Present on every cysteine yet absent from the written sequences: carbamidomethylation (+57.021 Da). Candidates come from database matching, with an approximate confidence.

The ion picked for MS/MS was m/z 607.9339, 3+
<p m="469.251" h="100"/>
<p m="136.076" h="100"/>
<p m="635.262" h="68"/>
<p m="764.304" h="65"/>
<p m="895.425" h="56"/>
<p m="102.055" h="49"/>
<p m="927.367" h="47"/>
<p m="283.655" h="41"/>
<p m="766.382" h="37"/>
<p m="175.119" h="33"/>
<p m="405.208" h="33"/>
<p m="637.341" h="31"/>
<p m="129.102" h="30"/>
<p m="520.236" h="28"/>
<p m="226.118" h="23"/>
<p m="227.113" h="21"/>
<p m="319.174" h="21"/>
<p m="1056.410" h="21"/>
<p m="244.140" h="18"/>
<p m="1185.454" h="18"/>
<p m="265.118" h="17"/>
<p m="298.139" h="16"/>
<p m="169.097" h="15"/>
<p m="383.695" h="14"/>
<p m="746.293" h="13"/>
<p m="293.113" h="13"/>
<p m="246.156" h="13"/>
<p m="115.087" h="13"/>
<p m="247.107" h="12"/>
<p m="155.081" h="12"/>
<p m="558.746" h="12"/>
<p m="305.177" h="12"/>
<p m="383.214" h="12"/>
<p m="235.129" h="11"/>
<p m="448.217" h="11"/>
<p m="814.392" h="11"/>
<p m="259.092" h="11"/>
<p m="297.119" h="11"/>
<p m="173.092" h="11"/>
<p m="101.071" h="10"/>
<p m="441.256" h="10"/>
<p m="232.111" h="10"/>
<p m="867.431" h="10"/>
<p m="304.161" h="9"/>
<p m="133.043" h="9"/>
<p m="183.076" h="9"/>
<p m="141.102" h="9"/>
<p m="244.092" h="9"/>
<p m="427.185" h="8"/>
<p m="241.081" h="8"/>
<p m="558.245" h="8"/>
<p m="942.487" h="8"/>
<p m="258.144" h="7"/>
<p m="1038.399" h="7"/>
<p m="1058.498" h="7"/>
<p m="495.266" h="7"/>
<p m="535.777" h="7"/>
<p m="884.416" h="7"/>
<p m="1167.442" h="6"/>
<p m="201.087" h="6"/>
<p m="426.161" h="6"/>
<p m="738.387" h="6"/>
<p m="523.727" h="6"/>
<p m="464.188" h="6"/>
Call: SRPQPAEEYEDDTER (99%)
Modifications: none
Monoisotopic mass: 1820.7813 Da
Mass error: -0.8 ppm
Cleavages seen: 12 of 14
From protein: Titin (TTN, Q8WZ42)
Protein positions: 33219-33233
Fragment annotation: y1 (175.12); y2 (304.16); y3 (405.21); y4 (520.24); y5 (635.26); y6 (764.30); y7 (927.37); y7^2 (464.19); y8 (1056.41); y9 (1185.45); b2 (244.14); b4 (469.25); b4^2 (235.13); b5^2 (283.66); b6 (637.34); b6^2 (319.17); b7 (766.38); b7^2 (383.70); b8 (895.43); b8^2 (448.22); b9 (1058.50); y6-H2O (746.29); y8-H2O (1038.40); y9-H2O (1167.44); b2-NH3 (227.11); a4 (441.26); a7 (738.39); a8 (867.43); int PA-CO (141.10); int PA (169.10); int AE-CO (173.09); int AE-H2O (183.08); int AE (201.09); int PQ (226.12); int EE-H2O (241.08); int EE (259.09); int EY-CO (265.12); int EY (293.11); int PAE (298.14); int PAEE (427.19); imm. Q (101.07); imm. E (102.06); imm. Y (136.08)

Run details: Sample origin: Homo sapiens. Sample details: method: strong cation exchange fractionation; extract: strong cation exchange peptide fraction; fraction: SCX fraction 4. Digest: trypsin. The method of fragmentation was HCD.